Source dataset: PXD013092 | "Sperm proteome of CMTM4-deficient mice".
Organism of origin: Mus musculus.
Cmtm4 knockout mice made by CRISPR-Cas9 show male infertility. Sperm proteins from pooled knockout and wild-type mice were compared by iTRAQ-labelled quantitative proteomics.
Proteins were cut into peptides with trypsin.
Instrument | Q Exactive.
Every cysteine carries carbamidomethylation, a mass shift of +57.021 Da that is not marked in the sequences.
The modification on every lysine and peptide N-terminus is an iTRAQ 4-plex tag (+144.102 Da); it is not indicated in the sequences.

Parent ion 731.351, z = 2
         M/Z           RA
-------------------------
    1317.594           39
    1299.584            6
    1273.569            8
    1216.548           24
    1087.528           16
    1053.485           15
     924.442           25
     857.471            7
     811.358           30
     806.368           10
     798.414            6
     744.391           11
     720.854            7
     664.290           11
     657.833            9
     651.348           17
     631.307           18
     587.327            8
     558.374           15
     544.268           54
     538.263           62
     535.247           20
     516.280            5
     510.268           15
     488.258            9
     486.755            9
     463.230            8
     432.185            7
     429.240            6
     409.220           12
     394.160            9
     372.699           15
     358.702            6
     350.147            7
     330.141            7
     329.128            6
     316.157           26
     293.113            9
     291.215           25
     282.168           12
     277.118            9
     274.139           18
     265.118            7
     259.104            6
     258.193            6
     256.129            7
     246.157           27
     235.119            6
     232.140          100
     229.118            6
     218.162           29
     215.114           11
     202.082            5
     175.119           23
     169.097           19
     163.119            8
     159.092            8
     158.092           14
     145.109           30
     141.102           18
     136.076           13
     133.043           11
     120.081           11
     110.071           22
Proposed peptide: TYEIFETSDGR (prob. 99%)
Calculated mass: 1460.6905 Da
Backbone bonds with an ion: 8 of 10
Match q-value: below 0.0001
Protein match: Testis-specific serine/threonine-protein kinase 2 (Tssk2, O54863)
Position in protein: 75-85
Neutral mass: 1460.687 Da
Fragment annotation:
immonium F: 120.081
immonium Y: 136.076
intact tag: 145.109
y1-NH3+: 158.092
y1+: 175.119
y2-NH3+: 215.114
a1+: 218.162
y2+: 232.140
b1+: 246.157
internal YE-CO: 265.118
internal FE: 277.118
internal YE: 293.113
y3-NH3+: 330.141
b2+: 409.220
a3+: 510.268
y5+: 535.247
b3+: 538.263
b4+: 651.348
y6+: 664.290
b5+: 798.414
y7+: 811.358
y8+: 924.442
y9+: 1053.485
y10+: 1216.548